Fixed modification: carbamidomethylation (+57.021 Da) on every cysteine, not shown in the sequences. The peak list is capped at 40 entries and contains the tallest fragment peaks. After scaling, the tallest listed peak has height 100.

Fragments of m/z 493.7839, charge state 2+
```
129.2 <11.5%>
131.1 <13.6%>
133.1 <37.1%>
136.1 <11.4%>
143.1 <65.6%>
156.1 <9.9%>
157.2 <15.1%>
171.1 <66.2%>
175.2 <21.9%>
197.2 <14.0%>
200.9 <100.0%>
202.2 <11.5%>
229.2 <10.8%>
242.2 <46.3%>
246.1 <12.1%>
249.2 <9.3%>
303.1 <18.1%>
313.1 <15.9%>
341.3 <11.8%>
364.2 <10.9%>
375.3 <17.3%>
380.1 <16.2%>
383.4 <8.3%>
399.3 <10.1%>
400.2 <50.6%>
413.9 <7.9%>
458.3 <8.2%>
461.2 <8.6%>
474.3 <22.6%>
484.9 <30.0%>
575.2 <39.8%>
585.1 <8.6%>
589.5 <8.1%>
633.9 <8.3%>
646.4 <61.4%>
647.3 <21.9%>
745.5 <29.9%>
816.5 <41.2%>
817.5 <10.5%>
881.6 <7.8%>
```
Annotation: 175.2 [y1 +R] | 474.3 [y4 +PTT] | 575.2 [y5 +T] | 646.4 [y6 +A] | 745.5 [y7 +V] | 816.5 [y8 +A] | 458.3 [y9++ +V] | 171.1 [b2 +AV] | 242.2 [b3 +A] | 341.3 [b4 +V] | 157.2 [y1-H2O] | 143.1 [a2] | 484.9 [precursor-H2O++] | 647.3 [y6 iso1] | 817.5 [y8 iso1]
Candidates, best first:
1) AVAVATPTTR (99%)
PTMs: none; Elemental formula: C42H75N13O14; Monoisotopic mass: 985.5556 Da; Mass error: -2.4 ppm; Intensity explained: 53%; Cleavages seen: 7 of 9; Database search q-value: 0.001

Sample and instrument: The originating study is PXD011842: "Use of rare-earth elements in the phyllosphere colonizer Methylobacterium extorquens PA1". Organism of origin: Methylorubrum extorquens PA1. Sample conditions: strain: PA1; material: bacterial cells. Digest: trypsin. Fragmentation: HCD; instrument: Orbitrap Fusion. Fragment masses are of low resolution, good to about 0.5 m/z.